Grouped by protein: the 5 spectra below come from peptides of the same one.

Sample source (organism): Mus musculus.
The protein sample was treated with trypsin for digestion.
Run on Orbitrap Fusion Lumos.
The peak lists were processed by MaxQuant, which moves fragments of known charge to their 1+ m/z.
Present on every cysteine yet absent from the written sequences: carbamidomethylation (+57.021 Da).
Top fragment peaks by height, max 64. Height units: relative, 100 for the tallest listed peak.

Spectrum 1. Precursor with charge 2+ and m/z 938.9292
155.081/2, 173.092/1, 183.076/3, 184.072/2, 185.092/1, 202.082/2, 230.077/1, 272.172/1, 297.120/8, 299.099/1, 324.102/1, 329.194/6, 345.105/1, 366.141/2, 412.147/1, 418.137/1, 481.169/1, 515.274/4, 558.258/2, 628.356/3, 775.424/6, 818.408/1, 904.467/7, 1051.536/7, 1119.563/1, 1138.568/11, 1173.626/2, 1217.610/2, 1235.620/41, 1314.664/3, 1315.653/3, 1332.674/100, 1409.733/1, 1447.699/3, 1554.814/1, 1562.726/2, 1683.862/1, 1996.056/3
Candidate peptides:
  EANS(fo)DPPSFEFLWGPR: 90%
Fragment matches: 155.081: int. GP, 173.092: a2, 183.076: b2-H2O, 185.092: int. PS, 202.082: int. NS(fo)-CO, 230.077: int. NS(fo), 272.172: y2, 297.120: b3-H2O, 329.194: y3, 345.105: int. NS(fo)D, 412.147: b4-H2O, 515.274: y4, 558.258: int. PPSFE, 628.356: y5, 775.424: y6, 904.467: y7, 1051.536: y8, 1138.568: y9, 1217.610: y10-H2O, 1235.620: y10, 1314.664: y11-H2O, 1315.653: y11-NH3, 1332.674: y11, 1447.699: y12, 1562.726: y13

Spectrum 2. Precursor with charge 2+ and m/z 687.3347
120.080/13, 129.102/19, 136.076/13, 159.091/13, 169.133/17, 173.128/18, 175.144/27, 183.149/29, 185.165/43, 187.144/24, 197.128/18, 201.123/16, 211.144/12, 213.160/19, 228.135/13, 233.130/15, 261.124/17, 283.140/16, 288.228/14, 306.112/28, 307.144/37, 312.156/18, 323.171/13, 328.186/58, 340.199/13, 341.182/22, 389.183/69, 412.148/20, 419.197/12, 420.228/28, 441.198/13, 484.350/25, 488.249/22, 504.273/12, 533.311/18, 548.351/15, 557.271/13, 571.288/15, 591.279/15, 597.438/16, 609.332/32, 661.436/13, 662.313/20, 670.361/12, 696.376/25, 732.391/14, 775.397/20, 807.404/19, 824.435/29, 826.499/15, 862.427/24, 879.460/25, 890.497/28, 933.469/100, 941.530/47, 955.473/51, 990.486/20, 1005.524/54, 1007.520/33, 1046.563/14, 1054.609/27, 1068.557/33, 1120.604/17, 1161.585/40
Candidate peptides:
  TGM(ox)LMQYLLCK: 99%
Fragment matches: 129.102: y1-H2O, 136.076: Imm-Y, 306.112: b3, 307.144: y2, 419.197: b4, 420.228: y3, 533.311: y4, 696.376: y5, 807.404: y6-NH3, 824.435: y6, 955.473: y7, 1068.557: y8

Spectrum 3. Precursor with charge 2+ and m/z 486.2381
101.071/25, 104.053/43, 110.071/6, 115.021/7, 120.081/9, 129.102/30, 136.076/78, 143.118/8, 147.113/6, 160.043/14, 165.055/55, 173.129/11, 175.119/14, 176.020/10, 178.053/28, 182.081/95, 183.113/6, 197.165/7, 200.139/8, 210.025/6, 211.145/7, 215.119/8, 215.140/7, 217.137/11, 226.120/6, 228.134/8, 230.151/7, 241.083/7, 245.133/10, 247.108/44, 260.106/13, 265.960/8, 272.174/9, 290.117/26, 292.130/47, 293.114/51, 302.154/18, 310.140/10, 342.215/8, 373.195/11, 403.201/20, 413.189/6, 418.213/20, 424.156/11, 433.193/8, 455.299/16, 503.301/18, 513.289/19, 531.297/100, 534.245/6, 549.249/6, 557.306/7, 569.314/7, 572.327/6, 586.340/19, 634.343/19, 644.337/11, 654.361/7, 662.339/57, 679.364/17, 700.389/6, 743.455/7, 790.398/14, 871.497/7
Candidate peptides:
  KTGMLMQY: 99%
Fragment matches: 101.071: Imm-Q, 104.053: Imm-M, 136.076: Imm-Y, 182.081: y1, 217.137: int. ML-CO, 230.151: b2, 245.133: int. ML, 260.106: int. MQ, 290.117: int. TGM, 292.130: y2-H2O, 293.114: y2-NH3, 302.154: int. GML, 310.140: y2, 403.201: int. TGML, 418.213: b4, 424.156: y3-NH3, 433.193: int. GMLM, 503.301: a5, 513.289: b5-H2O, 531.297: b5, 634.343: a6, 662.339: b6, 790.398: b7

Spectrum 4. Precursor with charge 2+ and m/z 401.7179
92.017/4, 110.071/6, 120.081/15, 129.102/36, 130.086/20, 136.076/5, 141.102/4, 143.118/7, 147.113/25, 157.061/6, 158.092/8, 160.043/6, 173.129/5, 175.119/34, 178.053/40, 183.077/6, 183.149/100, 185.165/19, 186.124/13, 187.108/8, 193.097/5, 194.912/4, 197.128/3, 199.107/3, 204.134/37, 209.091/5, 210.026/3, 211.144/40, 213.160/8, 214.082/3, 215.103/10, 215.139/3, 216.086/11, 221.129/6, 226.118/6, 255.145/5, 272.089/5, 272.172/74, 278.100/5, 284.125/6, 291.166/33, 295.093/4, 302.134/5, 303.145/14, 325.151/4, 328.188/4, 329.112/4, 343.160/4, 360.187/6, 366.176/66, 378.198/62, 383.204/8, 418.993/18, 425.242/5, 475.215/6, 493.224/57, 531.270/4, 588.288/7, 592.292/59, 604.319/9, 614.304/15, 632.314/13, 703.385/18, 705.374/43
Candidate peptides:
  PLVDSSGK: 99%
Fragment matches: 129.102: y1-H2O, 130.086: y1-NH3, 147.113: y1, 183.149: a2, 185.165: int. LV-CO, 186.124: y2-H2O, 187.108: y2-NH3, 204.134: y2, 211.144: b2, 213.160: int. LV, 215.103: int. VD, 284.125: int. VDS-H2O, 291.166: y3, 302.134: int. VDS, 328.188: int. LVD, 360.187: y4-H2O, 378.198: y4, 425.242: b4, 475.215: y5-H2O, 493.224: y5, 592.292: y6, 705.374: y7

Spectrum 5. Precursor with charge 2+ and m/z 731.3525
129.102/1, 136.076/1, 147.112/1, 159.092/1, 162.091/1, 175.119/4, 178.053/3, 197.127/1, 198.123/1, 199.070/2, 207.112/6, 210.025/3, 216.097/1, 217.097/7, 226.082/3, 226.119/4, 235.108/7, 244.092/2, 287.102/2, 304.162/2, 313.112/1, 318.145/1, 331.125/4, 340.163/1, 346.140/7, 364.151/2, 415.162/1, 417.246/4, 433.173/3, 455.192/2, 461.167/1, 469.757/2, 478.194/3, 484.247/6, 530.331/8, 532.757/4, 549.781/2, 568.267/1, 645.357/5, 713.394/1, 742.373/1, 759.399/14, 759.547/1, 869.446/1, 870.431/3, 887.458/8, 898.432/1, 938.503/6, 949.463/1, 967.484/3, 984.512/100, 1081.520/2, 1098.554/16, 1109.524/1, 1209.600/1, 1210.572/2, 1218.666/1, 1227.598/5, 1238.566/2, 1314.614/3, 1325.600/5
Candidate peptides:
  FSENPQNDLLT(fo)R: 90%
Fragment matches: 175.119: y1, 198.123: int. PQ-CO, 207.112: a2, 216.097: int. EN-CO, 217.097: b2-H2O, 226.082: int. EN-H2O, 226.119: int. PQ, 235.108: b2, 244.092: int. EN, 304.162: y2, 313.112: int. SEN-H2O, 331.125: int. SEN, 340.163: int. NPQ, 346.140: b3-H2O, 364.151: b3, 417.246: y3, 455.192: int. PQND, 461.167: b4-NH3, 478.194: b4, 484.247: y8-NH3++, 530.331: y4, 549.781: y9++, 645.357: y5, 742.373: y6-NH3, 759.399: y6, 869.446: y7-H2O, 870.431: y7-NH3, 887.458: y7, 967.484: y8-NH3, 984.512: y8, 1081.520: y9-NH3, 1098.554: y9, 1210.572: y10-NH3, 1227.598: y10

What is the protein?
Melanoma-associated antigen B4 (Mageb4, A2A9R3).

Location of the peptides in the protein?
FSENPQNDLLTR (102-113), KTGMLMQY (114-121), TGMLMQYLLCK (115-125), EANSDPPSFEFLWGPR (263-278), PLVDSSGK (545-552).

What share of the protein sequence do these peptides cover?
Out of 556 residues, 48; that is 9%.